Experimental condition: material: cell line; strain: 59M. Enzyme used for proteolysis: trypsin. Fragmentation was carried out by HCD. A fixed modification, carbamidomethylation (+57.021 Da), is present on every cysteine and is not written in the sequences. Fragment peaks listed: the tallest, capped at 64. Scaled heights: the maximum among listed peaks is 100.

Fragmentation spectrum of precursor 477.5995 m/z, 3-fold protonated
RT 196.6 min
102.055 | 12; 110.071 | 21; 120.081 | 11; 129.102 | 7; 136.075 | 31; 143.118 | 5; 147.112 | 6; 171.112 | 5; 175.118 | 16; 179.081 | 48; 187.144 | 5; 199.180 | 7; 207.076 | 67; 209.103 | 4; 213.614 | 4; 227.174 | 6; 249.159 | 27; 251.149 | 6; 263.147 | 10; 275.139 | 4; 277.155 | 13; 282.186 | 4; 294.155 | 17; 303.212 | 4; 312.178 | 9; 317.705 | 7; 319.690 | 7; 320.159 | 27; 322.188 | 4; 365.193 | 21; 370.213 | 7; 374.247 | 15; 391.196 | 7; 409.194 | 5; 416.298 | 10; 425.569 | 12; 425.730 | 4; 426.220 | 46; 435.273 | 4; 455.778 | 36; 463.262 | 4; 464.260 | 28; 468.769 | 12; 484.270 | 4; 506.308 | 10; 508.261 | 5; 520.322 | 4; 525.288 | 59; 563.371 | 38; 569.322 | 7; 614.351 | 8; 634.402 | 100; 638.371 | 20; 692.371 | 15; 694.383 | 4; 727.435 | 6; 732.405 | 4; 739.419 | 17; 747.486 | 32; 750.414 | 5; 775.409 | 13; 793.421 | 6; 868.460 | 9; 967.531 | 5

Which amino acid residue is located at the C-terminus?
The residue is arginine (R).

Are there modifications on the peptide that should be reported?
Yes, modified as follows: carbamylation on the N-terminus.

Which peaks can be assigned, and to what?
[(175.12, "y1+ +R"), (312.18, "y2+ +H"), (426.22, "y3+ +N"), (213.61, "y3++"), (525.29, "y4+ +V"), (263.15, "y4++"), (638.37, "y5+ +L"), (319.69, "y5++"), (739.42, "y6+ +T"), (370.21, "y6++"), (868.46, "y7+ +E"), (967.53, "y8+ +V"), (484.27, "y8++"), (569.32, "y10++ +AV"), (425.57, "y11+++ +H"), (294.16, "b2+ +[Carbamyl]-LH"), (365.19, "b3+ +A"), (464.26, "b4+ +V"), (692.37, "b6+ +VE"), (793.42, "b7+ +T"), (409.19, "y3-NH3+"), (508.26, "y4-NH3+"), (425.73, "y7-H2O++"), (775.41, "b7-H2O+"), (129.10, "a1+"), (102.06, "imm. E"), (110.07, "imm. H")]

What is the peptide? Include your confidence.
1. [Carbamyl]-LHAVVETLVNHR	0.99